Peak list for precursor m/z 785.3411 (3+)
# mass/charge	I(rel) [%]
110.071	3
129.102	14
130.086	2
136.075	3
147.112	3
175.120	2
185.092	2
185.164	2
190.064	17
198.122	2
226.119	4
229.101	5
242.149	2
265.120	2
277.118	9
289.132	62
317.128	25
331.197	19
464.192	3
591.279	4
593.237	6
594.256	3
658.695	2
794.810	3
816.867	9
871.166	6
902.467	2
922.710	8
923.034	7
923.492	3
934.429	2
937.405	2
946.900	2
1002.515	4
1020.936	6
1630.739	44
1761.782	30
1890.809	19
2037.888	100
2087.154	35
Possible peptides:
1. [Carbamidomethyl]-C[Carbamidomethyl]VFEMPNENDKLNDMEPSK | 35%
Matched peaks: 2037.89 -> y(17), 289.13 -> a(2), 1630.74 -> y(14), 1761.78 -> y(15), 317.13 -> b(2), 1890.81 -> y(16), 331.20 -> y(3), 190.06 -> a(1), 129.10 -> y(1)-H2O, 277.12 -> internal FE, 593.24 -> b(4), 229.10 -> internal MP, 591.28 -> y(5), 147.11 -> y(1), 464.19 -> b(3), 130.09 -> y(1)-NH3, 937.41 -> y(16)-NH3++, 185.09 -> internal PS

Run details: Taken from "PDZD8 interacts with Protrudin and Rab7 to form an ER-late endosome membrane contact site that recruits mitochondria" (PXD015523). The material is from Homo sapiens. Sample conditions: strain: HCT116; material: cells; treatment: DSP crosslinking; extract: immunoprecipitation, on-bead tryptic digest. enzyme=trypsin. Instrument used: Q Exactive Plus. The peak lists were processed by MaxQuant, which moves fragments of known charge to their 1+ m/z.